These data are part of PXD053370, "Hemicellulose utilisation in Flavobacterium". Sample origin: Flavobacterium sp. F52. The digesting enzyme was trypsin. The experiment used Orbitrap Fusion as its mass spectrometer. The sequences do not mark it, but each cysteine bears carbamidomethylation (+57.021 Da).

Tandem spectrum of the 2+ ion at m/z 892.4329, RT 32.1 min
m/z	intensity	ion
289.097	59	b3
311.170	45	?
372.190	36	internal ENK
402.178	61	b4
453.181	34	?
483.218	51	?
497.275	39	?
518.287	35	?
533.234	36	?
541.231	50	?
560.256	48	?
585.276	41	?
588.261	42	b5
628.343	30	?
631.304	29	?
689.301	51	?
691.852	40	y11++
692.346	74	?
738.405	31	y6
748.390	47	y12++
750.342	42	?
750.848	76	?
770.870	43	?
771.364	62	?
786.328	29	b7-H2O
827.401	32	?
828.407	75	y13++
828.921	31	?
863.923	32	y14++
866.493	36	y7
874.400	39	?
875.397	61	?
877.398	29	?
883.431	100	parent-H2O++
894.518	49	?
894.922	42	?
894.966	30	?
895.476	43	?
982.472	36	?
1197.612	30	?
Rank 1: GACIWSENKLETFTK
How sure: 99%
Modified residues: only the fixed ones
Formula: C79H122N20O25S
Theoretical neutral mass: 1782.8611 Da
Mass error: -5.5 ppm
Explained intensity: 33%
Measured neutral mass: 1782.851 Da
Stretches of unproven order: S6-N8, L10-K15